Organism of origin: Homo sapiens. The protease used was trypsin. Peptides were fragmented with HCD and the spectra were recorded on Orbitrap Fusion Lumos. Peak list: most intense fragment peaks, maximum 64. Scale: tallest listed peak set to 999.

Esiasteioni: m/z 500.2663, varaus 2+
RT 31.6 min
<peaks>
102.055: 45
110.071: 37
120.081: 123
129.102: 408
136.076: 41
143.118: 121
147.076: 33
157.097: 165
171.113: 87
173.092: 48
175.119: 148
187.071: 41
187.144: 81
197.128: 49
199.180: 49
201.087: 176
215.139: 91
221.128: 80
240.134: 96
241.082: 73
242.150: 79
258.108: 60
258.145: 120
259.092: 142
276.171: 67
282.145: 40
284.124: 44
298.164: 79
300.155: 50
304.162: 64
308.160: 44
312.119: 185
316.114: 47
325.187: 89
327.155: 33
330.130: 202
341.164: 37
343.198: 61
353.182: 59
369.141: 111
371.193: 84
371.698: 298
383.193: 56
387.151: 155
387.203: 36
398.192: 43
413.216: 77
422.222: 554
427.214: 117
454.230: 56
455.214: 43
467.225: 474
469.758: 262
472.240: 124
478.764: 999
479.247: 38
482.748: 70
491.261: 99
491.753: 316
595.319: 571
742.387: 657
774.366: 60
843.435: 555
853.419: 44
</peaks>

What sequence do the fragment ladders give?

The precursor at m/z 500.2663, charge 2+, has a neutral mass of 998.518 Da.

The y-ion series, read from the C-terminus, with a start of 19.018 (water plus a proton):
y1 175.119: +156.101 = R
y2 304.162: +129.043 = E
y3 467.225: +163.063 = Y
y4 595.319: +128.094 = K
y5 742.387: +147.068 = F
y6 843.435: +101.048 = T
From the last y ion to the intact peptide (MH+): 156.09 = a gap that fits R, or G + V (order open)

Start at 1.007 (a proton) and follow the b series from the N-terminus:
b ion 157.097: +156.090 = a gap that fits R, or G + V (order open)
b ion 258.145: +101.048 = T

So far the sequence reads <gap 156.090>TFKYER, with masses in place of the unread parts.

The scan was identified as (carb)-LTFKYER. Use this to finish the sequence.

Gap 156.090 -> (carb)-L (156.090)
Whole peptide: calculated 998.519 Da, measured 998.518.

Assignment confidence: good
Fragment annotation: 102.055 is immonium E; 120.081 is immonium F; 129.102 is a1; 136.076 is immonium Y; 157.097 is b1; 175.119 is y1; 240.134 is b2-H2O; 258.145 is b2; 276.171 is internal-FK; 298.164 is y4++; 304.162 is y2; 371.698 is y5++; 387.203 is b3-H2O; 422.222 is y6++; 467.225 is y3; 491.261 is p-H2O++; 491.753 is p-NH3++; 595.319 is y4; 742.387 is y5; 843.435 is y6